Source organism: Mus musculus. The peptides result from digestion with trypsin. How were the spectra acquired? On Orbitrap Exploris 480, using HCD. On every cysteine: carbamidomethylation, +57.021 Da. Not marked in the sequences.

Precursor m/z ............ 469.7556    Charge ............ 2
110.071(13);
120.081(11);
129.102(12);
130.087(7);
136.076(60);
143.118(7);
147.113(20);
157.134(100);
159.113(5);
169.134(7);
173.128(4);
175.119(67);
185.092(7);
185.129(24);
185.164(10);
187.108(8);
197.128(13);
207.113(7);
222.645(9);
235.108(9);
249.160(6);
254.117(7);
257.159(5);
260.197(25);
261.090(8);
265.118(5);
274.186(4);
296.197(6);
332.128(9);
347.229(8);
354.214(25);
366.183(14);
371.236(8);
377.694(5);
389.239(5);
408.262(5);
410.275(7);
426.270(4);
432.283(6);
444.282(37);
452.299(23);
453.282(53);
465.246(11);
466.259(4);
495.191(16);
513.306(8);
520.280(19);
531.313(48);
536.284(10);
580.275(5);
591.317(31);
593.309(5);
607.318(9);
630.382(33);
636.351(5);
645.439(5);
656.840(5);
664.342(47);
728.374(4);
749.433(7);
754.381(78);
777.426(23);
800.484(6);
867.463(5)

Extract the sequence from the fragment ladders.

Since the precursor at m/z 469.7556 has charge 2+, its neutral mass is 937.497 Da.

y ions, from the C-terminus, starting at water plus a proton (19.018):
y1 147.113: +128.095 = K
y2 260.197: +113.084 = L/I
y3 389.239: +129.042 = E
y4 520.280: +131.041 = M
y5 591.317: +71.037 = A
y6 754.381: +163.064 = Y
y7 867.463: +113.082 = L/I
Last y ion to MH+: 71.04 = A

Result: ALYAMEIK, 937.494 Da (calculated). The ladders do not distinguish L from I.

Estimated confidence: very high
Assignments:
- 129.102: y1-H2O
- 130.087: y1-NH3
- 136.076: Imm-Y
- 147.113: y1
- 157.134: a2
- 185.129: b2
- 260.197: y2
- 332.128: AME internal
- 377.694: y6++
- 389.239: y3
- 495.191: YAME internal
- 520.280: y4
- 591.317: y5
- 754.381: y6
- 867.463: y7